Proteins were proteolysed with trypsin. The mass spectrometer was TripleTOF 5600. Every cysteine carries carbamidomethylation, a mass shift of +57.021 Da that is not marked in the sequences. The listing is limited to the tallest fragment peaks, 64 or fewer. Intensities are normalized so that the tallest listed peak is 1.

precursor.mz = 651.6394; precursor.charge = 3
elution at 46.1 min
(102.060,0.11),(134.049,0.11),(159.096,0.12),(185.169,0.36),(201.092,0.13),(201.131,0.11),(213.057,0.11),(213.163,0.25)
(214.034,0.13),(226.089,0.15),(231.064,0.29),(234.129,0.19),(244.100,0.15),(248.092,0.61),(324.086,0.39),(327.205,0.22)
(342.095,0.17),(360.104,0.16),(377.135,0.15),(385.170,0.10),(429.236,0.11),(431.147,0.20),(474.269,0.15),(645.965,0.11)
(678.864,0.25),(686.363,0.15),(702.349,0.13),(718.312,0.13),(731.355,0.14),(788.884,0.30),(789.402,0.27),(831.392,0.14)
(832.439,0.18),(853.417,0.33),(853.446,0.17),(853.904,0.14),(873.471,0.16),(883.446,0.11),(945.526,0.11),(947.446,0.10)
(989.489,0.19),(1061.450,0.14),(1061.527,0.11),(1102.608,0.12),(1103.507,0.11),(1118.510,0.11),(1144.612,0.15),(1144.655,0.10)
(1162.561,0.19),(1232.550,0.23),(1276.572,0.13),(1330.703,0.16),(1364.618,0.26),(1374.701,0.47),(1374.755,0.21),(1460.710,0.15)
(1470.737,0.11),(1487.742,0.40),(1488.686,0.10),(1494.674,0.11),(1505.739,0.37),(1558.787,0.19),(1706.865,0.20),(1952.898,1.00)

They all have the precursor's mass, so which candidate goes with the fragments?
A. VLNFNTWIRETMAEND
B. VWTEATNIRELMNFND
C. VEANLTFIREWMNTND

A, namely VLNFNTWIRETMAEND. Matched b and y ions: 9 for A, 3 for B and 2 for C.

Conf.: 0.99
Peak assignments:
185.169 → a2
213.163 → b2
231.064 → y2-NH3
248.092 → y2
327.205 → b3
360.104 → y3-NH3
377.135 → y3
431.147 → y4-NH3
474.269 → b4
645.965 → prec-NH3^3+
678.864 → b11-H2O^2+
853.417 → b14^2+
1061.450 → y9-NH3
1144.612 → b9
1374.701 → b11
1487.742 → b12-H2O
1505.739 → b12
1558.787 → b13-H2O
1952.898 → prec